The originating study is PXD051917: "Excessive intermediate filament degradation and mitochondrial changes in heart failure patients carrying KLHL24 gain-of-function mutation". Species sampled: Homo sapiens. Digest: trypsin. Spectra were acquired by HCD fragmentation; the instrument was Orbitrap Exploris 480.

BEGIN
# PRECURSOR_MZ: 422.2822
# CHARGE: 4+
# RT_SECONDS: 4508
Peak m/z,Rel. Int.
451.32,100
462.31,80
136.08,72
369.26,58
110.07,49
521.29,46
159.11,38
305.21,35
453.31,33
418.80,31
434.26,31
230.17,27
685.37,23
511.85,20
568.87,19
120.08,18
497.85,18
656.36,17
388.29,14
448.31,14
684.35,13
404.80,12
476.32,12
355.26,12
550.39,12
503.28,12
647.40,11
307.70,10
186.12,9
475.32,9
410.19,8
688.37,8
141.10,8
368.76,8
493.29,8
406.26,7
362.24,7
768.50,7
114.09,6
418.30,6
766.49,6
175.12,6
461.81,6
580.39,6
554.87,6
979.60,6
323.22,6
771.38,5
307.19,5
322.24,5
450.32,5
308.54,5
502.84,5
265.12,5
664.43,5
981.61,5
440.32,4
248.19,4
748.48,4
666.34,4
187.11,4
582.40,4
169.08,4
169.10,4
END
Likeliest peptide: [TMTpro]-K[TMTpro]VSVNVK[TMTpro]
Assignment confidence: 99%
Alternatives: none found
Mods: a TMTpro tag on the N-terminus, a TMTpro tag on K1 and a TMTpro tag on K7; Elemental formula: C58[13C]21H139N13[15N]6O19; Calculated monoisotopic mass: 1685.1021 Da; Precursor mass error: -1.4 ppm; Share of listed intensity explained: 39%; Bond coverage: 6 of 6; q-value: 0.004; Protein match: Caveolae-associated protein 1 (CAVIN1, Q6NZI2); Residues: 116-122; Species: Homo sapiens; Observed mass: 1685.100 Da; Residues the ladder does not order: none
Peak annotations: y1 (451.32), y2 (550.39), y3 (664.43), b1²⁺ (369.26), b2²⁺ (418.80), b3²⁺ (462.31), b4²⁺ (511.85), b5²⁺ (568.87), y3-NH3 (647.40), b3-H2O²⁺ (453.31), b4-H2O²⁺ (502.84), intact tag (305.21)